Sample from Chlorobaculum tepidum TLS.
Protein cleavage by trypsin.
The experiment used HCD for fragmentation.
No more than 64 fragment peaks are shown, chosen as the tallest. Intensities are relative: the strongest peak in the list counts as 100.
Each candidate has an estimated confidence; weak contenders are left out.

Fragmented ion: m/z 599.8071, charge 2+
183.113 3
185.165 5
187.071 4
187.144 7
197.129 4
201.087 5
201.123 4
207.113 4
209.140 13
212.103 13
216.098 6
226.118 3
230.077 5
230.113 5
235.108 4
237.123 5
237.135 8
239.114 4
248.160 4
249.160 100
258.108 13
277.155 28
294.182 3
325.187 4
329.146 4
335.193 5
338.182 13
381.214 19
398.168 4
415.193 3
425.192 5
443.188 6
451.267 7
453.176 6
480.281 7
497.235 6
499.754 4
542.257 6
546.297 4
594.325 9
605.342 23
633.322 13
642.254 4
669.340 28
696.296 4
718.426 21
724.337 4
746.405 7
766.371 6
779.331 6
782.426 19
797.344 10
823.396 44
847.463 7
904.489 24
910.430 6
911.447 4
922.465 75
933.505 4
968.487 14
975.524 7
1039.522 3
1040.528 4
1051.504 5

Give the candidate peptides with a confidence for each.
YIVGGDNVSFK (0.99)

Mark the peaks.
207.113,internal SF-CO
230.077,internal DN
235.108,internal SF
249.160,a2
277.155,b2
294.182,y2
329.146,internal DNV
381.214,y3
480.281,y4
594.325,y5
766.371,y7
823.396,y8
922.465,y9
Probably co-isolated: ASAGEIAM(+15.99)LYR, 2+, precursor 599.30. Ions: b3 230.113, y2 338.182, y3 451.267, y5 669.340, y6 782.426, y8 968.487, y9 1039.522